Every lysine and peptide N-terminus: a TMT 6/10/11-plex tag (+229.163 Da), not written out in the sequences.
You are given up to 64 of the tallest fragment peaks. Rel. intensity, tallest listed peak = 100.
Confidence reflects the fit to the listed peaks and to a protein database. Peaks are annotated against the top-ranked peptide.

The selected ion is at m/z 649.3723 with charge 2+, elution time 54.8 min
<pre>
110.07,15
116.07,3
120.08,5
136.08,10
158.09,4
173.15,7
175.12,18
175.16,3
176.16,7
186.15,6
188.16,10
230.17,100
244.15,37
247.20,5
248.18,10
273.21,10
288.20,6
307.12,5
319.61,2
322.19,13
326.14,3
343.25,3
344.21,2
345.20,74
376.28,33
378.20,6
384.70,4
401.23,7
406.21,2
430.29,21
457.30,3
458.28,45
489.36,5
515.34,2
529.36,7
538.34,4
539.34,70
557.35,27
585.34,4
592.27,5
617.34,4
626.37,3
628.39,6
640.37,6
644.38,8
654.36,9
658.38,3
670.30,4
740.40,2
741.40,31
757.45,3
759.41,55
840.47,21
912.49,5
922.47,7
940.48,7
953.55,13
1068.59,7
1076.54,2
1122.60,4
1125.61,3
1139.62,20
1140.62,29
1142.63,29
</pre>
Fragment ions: {"376.28": "y1", "539.34": "y2", "654.36": "y3", "741.40": "y4", "840.47": "y5", "953.55": "y6", "345.20": "b1", "458.28": "b2", "557.35": "b3", "644.38": "b4", "759.41": "b5", "922.47": "b6", "626.37": "b4-H2O", "430.29": "a2", "529.36": "a3", "640.37": "precursor-H2O²⁺", "136.08": "imm(Y)", "230.17": "cleaved tag"}
What it could be:
1. DIVSDYK (near certain)
Monoisotopic mass: 1296.7331 Da | Precursor mass error: -2.4 ppm | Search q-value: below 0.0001 | Source protein: Nebulin (NEB, F6U1P4) | Species: Equus caballus | Neutral mass: 1296.730 Da | Order not shown by the fragments: none

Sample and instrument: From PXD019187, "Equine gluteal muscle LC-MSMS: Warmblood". Sample organism: Equus caballus. Conditions of this sample: strain: Warmblood; material: gluteus medius muscle; mixed groups: myofibrillar myopathy and control horses in one TMT10 set; extract: RIPA buffer protein extract, tryptic peptides. Digested with trypsin. Spectra were acquired on Q Exactive HF.